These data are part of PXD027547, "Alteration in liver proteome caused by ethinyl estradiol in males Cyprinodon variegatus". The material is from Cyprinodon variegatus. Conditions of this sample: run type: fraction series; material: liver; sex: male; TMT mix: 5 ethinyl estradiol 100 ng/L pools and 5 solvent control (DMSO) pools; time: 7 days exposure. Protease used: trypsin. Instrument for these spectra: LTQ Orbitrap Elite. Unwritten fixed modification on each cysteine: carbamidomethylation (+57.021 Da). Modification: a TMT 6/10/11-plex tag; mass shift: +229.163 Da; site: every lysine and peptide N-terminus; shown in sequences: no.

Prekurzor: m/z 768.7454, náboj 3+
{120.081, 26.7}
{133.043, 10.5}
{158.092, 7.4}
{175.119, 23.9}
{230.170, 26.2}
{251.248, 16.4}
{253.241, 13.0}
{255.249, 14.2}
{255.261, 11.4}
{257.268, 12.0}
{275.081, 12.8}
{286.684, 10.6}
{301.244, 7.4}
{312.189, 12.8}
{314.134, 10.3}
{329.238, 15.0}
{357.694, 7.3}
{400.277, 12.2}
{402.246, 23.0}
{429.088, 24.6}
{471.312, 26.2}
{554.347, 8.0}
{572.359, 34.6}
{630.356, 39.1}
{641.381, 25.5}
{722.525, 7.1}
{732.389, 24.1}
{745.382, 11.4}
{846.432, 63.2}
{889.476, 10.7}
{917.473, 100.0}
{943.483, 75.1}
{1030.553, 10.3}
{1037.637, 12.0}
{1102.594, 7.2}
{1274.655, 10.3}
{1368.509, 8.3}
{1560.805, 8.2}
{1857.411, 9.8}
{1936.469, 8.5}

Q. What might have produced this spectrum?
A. VAATCNAIAFIPTDLDQVR
Confidence: 99%

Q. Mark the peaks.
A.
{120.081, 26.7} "F immonium"
{133.043, 10.5} "C(cam) immonium"
{158.092, 7.4} "y1-NH3"
{175.119, 23.9} "y1"
{230.170, 26.2} "whole tag"
{251.248, 16.4} "n/a"
{253.241, 13.0} "n/a"
{255.249, 14.2} "n/a"
{255.261, 11.4} "n/a"
{257.268, 12.0} "n/a"
{275.081, 12.8} "int(CN)"
{286.684, 10.6} "n/a"
{301.244, 7.4} "a1"
{312.189, 12.8} "int(IPT)"
{314.134, 10.3} "int(PTD)"
{329.238, 15.0} "b1"
{357.694, 7.3} "n/a"
{400.277, 12.2} "b2"
{402.246, 23.0} "y3"
{429.088, 24.6} "n/a"
{471.312, 26.2} "b3"
{554.347, 8.0} "b4-H2O"
{572.359, 34.6} "b4"
{630.356, 39.1} "y5"
{641.381, 25.5} "n/a"
{722.525, 7.1} "n/a"
{732.389, 24.1} "b5"
{745.382, 11.4} "y6"
{846.432, 63.2} "b6"
{889.476, 10.7} "a7"
{917.473, 100.0} "b7"
{943.483, 75.1} "y8"
{1030.553, 10.3} "b8"
{1037.637, 12.0} "n/a"
{1102.594, 7.2} "n/a"
{1274.655, 10.3} "n/a"
{1368.509, 8.3} "n/a"
{1560.805, 8.2} "n/a"
{1857.411, 9.8} "n/a"
{1936.469, 8.5} "n/a"

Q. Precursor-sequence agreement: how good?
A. Calc. m/z 768.7455, error -0.1 ppm.